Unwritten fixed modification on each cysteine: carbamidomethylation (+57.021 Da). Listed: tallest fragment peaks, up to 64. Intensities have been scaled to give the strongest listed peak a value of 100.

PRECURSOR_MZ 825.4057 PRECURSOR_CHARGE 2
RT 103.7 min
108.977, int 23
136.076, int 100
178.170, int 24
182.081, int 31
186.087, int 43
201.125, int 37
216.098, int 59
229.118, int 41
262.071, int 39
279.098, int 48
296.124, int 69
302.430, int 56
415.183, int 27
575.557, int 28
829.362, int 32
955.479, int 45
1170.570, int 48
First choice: TNPTGTQELLDIANY
Confidence: 0.90
Modifications: none | Theoretical neutral mass: 1648.7944 Da | Precursor error: +1.5 ppm | Matched intensity: 68% | Source protein: Apolipoprotein B-100 (APOB, P04114) | Protein's organism: Homo sapiens | Precursor neutral mass: 1648.797 Da | Peptide ends: one end was not made by the enzyme | Order not shown by the fragments: T1-N2, P3-E8, L9-D11, I12-A13
Ion assignments: 136.076 is immonium Y; 182.081 is y1; 186.087 is internal AN; 201.125 is internal LD-CO; 216.098 is b2; 229.118 is internal LD; 279.098 is y2-NH3; 296.124 is y2; 829.362 is b8; 1170.570 is b11

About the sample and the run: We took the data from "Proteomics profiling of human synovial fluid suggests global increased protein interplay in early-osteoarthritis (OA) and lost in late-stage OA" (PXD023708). The sample was sourced from Homo sapiens. Sample details: material: synovial fluid; clinical group: knee osteoarthritis. Digest: trypsin. Mass spectrometer: Q Exactive HF-X. Fragmentation method: HCD.